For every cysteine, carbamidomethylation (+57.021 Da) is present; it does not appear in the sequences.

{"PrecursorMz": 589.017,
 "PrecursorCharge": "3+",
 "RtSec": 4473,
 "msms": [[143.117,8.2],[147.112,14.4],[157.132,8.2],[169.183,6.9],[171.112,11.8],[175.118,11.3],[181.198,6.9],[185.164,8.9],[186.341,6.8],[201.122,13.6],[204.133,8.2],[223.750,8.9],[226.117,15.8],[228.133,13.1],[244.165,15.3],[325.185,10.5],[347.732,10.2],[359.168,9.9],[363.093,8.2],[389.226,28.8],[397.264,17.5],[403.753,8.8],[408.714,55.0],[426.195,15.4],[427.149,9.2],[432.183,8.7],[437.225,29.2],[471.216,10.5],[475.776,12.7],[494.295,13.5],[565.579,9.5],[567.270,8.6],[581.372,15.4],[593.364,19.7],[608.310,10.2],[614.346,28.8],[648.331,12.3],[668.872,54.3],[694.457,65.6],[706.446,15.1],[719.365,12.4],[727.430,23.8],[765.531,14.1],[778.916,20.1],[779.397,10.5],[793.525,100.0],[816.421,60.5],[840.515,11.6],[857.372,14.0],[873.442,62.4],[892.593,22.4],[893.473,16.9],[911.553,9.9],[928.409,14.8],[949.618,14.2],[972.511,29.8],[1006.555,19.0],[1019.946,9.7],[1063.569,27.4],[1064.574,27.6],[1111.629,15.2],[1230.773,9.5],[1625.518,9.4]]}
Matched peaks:
* 793.53 = b7
* 694.46 = b6
* 873.44 = y8
* 816.42 = y7
* 408.71 = y7++
* 972.51 = y9
* 437.23 = y8++
* 892.59 = b8
* 397.26 = b7++
* 226.12 = GPA internal
* 426.20 = PAEQ internal
* 581.37 = b5
* 244.17 = y2
* 147.11 = y1
* 949.62 = b9
* 765.53 = a7
* 719.37 = y6
* 648.33 = y5
* 325.19 = VGPA internal
* 347.73 = b6++
Sequence: RPTILLVVGPAEQFPK
Conf.: 0.99
Other possibilities: none
Theoretical neutral mass: 1764.0298 Da
Share of listed intensity explained: 49%
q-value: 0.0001
Protein: Isoform 4 of Mitochondrial adenyl nucleotide antiporter SLC25A25 (SLC25A25, Q6KCM7-4)
Order not shown by the fragments: R1-L5, E12-F14

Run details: The sample was sourced from Homo sapiens. Proteins were cut into peptides with trypsin. Note that the data were acquired on Orbitrap Fusion Lumos with HCD fragmentation.